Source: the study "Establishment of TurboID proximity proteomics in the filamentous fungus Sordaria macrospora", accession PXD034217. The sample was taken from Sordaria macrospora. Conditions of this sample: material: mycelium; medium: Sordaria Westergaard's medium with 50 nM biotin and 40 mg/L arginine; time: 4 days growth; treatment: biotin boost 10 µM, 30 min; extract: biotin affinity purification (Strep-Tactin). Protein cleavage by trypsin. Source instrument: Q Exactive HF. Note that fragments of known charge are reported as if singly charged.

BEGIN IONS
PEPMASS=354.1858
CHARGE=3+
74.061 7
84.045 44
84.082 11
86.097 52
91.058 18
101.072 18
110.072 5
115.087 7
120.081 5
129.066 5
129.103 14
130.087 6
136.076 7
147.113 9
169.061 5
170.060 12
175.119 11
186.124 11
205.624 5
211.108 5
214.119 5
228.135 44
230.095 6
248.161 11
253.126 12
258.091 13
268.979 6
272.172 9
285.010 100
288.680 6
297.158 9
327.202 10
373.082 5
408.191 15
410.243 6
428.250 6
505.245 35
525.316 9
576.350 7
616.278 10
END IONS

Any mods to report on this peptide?
Yes. Reportable: carbamidomethylation on C7.

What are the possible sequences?
INVTQPC(+57.02)TK
Probability correct: 0.99

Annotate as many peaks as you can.
y1^2 74.061 | imm. Q-NH3 84.045 | imm. K-NH3 84.082 | imm. L/I 86.097 | imm. Q 101.072 | y1-H2O 129.103 | y1-NH3 130.087 | y1 147.113 | b2-NH3 211.108 | b2 228.135 | y2 248.161 | y4^2 253.126 | b3 327.202 | y3 408.191 | b4-H2O 410.243 | b4 428.250 | y4 505.245 | y5-NH3 616.278

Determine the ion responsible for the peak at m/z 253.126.
m/z 253.126 is identified as y4^2, representing the last 4 residues (PCTK), charge 2+.

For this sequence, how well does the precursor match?
Theoretical m/z 354.1867; mass error -2.5 ppm.